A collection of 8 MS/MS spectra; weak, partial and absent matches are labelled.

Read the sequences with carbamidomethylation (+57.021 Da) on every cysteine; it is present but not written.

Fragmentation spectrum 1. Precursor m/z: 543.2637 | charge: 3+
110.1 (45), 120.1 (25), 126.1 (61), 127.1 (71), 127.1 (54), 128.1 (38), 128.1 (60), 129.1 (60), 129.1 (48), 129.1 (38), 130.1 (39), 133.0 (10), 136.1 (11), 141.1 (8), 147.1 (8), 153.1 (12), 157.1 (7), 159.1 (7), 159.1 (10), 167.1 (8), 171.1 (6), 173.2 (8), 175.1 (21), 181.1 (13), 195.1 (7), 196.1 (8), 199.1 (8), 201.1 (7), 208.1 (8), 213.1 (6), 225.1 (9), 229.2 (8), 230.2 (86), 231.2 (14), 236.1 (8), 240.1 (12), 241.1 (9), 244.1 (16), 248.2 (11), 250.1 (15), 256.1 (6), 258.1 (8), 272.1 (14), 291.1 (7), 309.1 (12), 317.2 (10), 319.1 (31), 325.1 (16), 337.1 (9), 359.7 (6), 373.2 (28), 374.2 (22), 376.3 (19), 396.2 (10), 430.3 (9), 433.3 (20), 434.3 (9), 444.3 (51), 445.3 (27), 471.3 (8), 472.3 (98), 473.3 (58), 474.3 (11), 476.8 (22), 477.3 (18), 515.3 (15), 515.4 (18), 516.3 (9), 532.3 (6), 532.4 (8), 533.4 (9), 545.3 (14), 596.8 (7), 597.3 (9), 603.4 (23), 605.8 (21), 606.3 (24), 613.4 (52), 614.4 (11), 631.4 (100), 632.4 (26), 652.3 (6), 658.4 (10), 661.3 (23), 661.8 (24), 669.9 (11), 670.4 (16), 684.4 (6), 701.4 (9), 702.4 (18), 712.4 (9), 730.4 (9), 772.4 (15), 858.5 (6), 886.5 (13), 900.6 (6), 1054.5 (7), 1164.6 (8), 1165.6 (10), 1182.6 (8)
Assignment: no reliable match

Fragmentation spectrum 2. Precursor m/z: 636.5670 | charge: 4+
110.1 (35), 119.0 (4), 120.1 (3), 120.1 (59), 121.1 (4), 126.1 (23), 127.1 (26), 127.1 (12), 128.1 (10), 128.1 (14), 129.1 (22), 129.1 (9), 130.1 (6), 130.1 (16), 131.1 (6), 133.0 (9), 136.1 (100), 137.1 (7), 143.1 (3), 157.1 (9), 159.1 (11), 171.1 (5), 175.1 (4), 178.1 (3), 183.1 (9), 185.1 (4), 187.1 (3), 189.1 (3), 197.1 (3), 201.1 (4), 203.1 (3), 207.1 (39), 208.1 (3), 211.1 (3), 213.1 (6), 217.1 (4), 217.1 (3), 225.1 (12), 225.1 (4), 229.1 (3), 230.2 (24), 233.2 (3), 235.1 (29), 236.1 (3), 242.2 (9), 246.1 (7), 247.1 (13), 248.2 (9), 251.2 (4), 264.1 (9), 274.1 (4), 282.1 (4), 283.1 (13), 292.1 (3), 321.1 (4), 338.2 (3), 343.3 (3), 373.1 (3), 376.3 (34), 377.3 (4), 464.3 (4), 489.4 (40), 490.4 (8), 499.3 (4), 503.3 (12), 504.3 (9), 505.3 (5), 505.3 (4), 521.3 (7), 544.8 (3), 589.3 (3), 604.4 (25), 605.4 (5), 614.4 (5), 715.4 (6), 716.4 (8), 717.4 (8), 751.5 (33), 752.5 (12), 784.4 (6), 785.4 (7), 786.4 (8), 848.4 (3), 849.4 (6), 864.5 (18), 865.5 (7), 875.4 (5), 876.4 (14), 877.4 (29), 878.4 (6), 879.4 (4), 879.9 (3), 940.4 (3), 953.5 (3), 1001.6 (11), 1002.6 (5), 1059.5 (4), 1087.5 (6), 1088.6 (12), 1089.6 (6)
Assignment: not identified

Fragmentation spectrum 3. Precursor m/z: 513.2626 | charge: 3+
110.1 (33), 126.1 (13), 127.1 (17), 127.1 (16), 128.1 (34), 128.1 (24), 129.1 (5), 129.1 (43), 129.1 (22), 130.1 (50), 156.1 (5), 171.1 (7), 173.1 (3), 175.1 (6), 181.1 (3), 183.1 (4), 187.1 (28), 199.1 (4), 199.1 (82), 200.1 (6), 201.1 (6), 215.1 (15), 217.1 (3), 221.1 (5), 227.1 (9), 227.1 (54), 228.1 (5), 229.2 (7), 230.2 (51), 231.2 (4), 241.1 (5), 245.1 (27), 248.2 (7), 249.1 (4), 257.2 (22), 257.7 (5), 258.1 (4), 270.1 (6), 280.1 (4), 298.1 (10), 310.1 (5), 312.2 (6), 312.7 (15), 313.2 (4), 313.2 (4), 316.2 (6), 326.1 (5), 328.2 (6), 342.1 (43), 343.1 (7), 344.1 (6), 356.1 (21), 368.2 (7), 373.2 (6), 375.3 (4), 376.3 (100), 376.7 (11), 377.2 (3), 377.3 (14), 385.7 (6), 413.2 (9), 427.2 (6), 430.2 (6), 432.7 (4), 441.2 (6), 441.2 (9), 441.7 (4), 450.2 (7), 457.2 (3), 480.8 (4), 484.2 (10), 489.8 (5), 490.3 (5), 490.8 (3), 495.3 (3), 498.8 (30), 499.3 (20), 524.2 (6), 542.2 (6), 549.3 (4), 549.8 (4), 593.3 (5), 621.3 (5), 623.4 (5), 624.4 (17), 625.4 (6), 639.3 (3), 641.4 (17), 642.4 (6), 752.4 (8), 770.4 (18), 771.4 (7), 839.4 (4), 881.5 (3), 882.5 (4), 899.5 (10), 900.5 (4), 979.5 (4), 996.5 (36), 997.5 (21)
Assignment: KKSPTLELS[Phospho]TEPK [30%] / EAERNLQRIAT[Phospho]R isolated at M+1 [10%] / other [60%]
Assigned peaks, taking the likeliest candidate: 129.1 [y1-H2O or b2 2+], 130.1 [y1-NH3], 187.1 [y3 2+], 257.2 [b2], 373.2 [y3], 441.2 [b4], 484.2 [b9-H3PO4 2+], 498.8 [y8 2+], 542.2 [b5], 624.4 [y5-NH3], 625.4 [y5-NH3 13C], 641.4 [y5 or y11 2+], 996.5 [y8], 997.5 [y8 13C]

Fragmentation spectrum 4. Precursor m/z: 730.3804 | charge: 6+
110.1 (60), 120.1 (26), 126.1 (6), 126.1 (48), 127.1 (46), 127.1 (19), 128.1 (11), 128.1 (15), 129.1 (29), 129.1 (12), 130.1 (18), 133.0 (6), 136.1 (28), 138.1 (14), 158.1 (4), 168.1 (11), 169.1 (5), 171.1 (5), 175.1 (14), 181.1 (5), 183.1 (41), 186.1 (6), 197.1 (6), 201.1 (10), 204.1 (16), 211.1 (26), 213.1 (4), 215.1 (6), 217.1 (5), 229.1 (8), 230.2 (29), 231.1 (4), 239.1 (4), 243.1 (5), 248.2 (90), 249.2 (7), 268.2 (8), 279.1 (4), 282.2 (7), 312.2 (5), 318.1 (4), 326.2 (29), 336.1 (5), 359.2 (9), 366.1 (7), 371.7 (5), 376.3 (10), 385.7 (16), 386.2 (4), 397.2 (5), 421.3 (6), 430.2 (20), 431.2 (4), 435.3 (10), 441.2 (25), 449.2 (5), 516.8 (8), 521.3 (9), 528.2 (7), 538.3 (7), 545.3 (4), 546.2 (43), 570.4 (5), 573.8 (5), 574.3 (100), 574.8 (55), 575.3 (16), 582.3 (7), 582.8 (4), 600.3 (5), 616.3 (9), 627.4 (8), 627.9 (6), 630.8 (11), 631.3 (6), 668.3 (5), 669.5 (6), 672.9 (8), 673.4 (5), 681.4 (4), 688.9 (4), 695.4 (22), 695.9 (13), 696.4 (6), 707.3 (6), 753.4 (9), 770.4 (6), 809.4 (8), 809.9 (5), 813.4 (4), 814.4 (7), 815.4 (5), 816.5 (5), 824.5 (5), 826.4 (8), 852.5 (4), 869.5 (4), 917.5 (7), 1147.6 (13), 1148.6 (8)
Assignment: no reliable match

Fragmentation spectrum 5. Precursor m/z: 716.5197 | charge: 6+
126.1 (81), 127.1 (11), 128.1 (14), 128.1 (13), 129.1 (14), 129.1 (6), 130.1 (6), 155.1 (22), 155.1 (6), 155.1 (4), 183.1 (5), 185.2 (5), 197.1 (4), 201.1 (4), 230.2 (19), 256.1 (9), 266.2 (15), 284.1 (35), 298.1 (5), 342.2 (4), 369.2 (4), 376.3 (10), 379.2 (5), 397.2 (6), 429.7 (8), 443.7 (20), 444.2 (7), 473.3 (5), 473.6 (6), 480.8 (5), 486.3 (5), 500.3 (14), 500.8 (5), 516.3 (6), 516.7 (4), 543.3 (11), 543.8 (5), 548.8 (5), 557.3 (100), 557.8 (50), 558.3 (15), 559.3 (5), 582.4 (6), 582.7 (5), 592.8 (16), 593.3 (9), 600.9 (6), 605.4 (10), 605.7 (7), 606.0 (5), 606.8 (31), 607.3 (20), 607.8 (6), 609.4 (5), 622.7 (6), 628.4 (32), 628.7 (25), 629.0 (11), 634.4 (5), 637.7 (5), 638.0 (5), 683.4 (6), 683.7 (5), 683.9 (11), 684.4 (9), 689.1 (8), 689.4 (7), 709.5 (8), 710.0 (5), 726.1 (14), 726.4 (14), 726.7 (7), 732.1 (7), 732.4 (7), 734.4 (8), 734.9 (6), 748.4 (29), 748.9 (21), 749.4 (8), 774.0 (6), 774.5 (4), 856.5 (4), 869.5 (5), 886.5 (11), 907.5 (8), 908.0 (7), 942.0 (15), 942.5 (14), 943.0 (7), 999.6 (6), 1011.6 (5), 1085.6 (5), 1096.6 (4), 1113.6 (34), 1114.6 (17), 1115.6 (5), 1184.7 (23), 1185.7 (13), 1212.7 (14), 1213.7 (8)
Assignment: none found

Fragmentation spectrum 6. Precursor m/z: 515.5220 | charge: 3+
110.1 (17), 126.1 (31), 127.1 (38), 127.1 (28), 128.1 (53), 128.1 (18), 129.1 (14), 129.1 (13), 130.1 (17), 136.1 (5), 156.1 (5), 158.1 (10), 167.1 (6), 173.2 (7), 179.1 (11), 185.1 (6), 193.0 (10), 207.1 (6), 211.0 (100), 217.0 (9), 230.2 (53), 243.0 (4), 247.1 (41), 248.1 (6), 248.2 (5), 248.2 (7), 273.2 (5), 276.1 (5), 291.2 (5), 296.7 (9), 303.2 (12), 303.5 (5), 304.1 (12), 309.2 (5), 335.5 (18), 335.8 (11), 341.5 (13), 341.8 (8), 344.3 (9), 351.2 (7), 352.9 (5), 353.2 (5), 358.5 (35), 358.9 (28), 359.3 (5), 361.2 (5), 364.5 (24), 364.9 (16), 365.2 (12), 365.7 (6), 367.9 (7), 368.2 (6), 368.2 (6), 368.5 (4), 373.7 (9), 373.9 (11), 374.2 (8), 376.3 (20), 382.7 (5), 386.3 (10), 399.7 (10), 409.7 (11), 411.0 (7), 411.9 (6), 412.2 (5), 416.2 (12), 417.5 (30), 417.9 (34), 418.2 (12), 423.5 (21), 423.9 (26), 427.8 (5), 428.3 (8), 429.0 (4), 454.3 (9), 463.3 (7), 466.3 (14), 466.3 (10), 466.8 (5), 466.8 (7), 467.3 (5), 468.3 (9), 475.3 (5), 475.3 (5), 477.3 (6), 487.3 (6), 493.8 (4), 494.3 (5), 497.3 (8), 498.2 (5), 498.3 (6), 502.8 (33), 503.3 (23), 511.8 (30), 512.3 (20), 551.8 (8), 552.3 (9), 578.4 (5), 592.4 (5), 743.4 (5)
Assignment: no peptide assigned

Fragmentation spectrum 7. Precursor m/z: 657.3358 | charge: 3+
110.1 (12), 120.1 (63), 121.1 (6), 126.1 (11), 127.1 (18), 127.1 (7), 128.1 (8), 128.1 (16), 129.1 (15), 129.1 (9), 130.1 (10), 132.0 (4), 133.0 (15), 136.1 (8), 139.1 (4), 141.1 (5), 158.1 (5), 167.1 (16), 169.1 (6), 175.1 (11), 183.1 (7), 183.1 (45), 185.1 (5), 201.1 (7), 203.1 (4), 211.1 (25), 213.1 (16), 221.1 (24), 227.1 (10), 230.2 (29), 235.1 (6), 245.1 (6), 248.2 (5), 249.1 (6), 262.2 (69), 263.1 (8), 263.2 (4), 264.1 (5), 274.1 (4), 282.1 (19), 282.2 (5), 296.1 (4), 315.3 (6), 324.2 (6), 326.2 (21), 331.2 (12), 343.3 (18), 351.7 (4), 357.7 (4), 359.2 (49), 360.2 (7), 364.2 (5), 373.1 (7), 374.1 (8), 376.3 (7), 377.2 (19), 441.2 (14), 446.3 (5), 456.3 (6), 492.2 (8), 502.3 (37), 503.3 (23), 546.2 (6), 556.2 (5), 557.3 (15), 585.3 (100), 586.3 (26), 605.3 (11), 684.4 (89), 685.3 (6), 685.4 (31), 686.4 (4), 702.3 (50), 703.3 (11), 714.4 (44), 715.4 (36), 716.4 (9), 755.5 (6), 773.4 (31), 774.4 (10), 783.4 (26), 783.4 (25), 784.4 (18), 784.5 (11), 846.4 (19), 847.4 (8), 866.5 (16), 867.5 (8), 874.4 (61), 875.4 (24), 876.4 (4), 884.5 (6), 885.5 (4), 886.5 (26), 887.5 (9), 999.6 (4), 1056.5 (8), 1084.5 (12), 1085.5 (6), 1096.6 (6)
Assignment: EGFT[Phospho]QASLGLLANQ[Deamidated]RKR [55%] / EGFTQAS[Phospho]LGLLAN[Deamidated]QRKR [30%] / EGFT[Phospho]QASLGLLAN[Deamidated]QRKR [15%]
From protein: Syndetin (Vps50, Q8CI71) | Species: Mus musculus
Assigned peaks, taking the likeliest candidate: 120.1 [imm(F)], 158.1 [y1-NH3], 169.1 [b2-H2O], 175.1 [y1], 230.2 [y3 2+], 441.2 [y3-H2O], 585.3 [y10 2+], 684.4 [y5-H2O], 702.3 [y5], 714.4 [b6], 755.5 [y6-H2O], 773.4 [y6], 774.4 [y6 13C], 886.5 [y7], 887.5 [y7 13C], 999.6 [y8], 1056.5 [y9], 1084.5 [b10], 1085.5 [b10 13C]

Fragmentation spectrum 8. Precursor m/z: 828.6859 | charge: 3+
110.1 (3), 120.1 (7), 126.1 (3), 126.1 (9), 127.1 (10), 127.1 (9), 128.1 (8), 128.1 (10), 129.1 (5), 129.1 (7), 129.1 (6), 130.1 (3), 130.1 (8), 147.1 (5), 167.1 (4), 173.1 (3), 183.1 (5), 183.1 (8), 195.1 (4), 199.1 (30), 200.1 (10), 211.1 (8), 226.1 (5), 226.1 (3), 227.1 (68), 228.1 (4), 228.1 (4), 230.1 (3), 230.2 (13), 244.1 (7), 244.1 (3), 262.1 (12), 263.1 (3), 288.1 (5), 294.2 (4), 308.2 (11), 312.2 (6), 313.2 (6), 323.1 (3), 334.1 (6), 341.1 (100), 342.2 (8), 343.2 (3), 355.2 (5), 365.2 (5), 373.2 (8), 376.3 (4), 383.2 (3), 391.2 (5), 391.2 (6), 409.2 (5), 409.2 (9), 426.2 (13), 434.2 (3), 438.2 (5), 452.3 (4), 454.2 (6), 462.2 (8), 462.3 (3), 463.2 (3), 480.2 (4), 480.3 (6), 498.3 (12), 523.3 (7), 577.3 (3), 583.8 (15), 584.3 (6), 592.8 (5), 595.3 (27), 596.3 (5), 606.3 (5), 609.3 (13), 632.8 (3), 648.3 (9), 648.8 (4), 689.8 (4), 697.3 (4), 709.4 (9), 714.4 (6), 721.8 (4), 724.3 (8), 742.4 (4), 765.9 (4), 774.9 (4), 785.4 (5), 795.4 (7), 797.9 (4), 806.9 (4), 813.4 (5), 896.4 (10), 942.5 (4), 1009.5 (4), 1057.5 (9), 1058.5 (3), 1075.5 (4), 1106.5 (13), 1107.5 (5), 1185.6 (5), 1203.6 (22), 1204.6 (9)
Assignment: KPDPY[Phospho]ELY[Phospho]EKS[Phospho]RAIYESR [60%] / KPDPY[Phospho]ELY[Phospho]EKSRAIYES[Phospho]R [20%] / KPDPY[Phospho]ELY[Phospho]EKSRAIY[Phospho]ESR [10%]
From protein: Membrane-associated guanylate kinase, WW and PDZ domain-containing protein 2 (Magi2, Q9WVQ1) | Species: Mus musculus
Assigned peaks, taking the likeliest candidate: 226.1 [b2], 244.1 [y2-H2O], 262.1 [y2], 323.1 [b3-H2O], 341.1 [b3], 373.2 [y3-H2O], 391.2 [y3], 438.2 [b4], 583.8 [b8 2+], 595.3 [y9 2+], 648.3 [b9 2+], 1106.5 [b17-H3PO4 2+]

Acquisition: Source species: Mus musculus. The study examines signaling changes underlying beta-cell dysfunction in obese diabetic db/db mice and their recovery toward a normal phenotype when moved from a hyperglycemic to a euglycemic environment. Pancreatic islets from db/db and wild-type mice were profiled by TMT-based quantitative phosphoproteomics and sialylated N-glycopeptide proteomics. Fragment masses are of low resolution, good to about 0.5 m/z.